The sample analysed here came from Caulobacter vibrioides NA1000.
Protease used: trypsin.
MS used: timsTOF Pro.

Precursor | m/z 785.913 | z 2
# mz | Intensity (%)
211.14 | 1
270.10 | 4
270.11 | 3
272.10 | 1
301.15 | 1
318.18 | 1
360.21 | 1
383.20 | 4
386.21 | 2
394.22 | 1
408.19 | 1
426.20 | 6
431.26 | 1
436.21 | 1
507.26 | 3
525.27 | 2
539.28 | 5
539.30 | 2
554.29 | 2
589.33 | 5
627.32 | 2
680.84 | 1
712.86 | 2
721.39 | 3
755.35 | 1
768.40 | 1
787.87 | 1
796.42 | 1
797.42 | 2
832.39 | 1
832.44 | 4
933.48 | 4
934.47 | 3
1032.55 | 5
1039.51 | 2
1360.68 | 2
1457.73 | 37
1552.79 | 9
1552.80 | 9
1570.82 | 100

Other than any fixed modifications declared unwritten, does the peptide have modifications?
No modifications to list.

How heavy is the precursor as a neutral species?
The expression (m/z − 1.00728) × 2 evaluates to 1569.811 Da.

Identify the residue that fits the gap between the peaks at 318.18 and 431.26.
Gap 113.08: leucine or isoleucine (L/I), residue mass 113.08.

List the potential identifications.
IPGDGVVTGWGTINGK
ID confidence: 99%
Other contenders: n/a

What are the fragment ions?
318.18 [y3]; 431.26 [y4]; 589.33 [y6]; 832.44 [y8]; 933.48 [y9]; 1032.55 [y10]; 1360.68 [y14]; 680.84 [y14++]; 1457.73 [y15]; 211.14 [b2]; 383.20 [b4]; 539.28 [b6]; 796.42 [b9]; 1039.51 [b11]; 301.15 [y3-NH3]; 721.39 [b8-H2O]; 1570.82 [precursor]; 270.11 [internal PGD]; 386.21 [internal GTIN]; 426.20 [internal PGDGV]; 525.27 [internal PGDGVV]

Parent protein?
Propionyl-CoA carboxylase beta chain (CCNA_02054, A0A0H3CB02), residues 69 to 84.